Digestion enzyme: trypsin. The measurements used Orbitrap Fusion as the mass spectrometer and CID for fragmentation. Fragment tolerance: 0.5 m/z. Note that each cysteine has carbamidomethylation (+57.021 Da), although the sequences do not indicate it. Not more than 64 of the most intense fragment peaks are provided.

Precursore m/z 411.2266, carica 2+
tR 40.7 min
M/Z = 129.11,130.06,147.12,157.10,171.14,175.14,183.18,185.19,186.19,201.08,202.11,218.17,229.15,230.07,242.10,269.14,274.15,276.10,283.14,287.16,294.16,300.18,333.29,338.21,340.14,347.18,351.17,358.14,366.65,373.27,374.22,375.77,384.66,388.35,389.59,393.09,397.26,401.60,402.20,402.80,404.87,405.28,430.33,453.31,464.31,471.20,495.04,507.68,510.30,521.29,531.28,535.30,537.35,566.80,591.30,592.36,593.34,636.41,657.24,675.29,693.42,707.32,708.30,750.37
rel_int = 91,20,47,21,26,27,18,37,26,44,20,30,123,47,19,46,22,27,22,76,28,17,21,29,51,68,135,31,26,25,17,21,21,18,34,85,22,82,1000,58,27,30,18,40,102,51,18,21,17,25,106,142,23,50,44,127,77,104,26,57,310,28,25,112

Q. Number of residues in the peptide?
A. Its length is 9 residues.

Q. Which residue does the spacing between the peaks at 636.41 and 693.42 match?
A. Subtraction gives 57.01, which matches the residue mass of glycine (G) (57.02).

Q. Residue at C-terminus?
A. The residue is lysine (K).

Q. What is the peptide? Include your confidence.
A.
- AGGTALGFK (secure)

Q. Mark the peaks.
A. 129.11: b2 | 147.12: y1 | 269.14: b4-H2O | 287.16: b4 | 294.16: y2 | 333.29: y3-H2O | 340.14: b5-H2O | 351.17: y3 | 358.14: b5 | 402.20: p-H2O^2+ | 453.31: b6-H2O | 464.31: y4 | 471.20: b6 | 510.30: b7-H2O | 535.30: y5 | 636.41: y6 | 657.24: b8-H2O | 693.42: y7 | 750.37: y8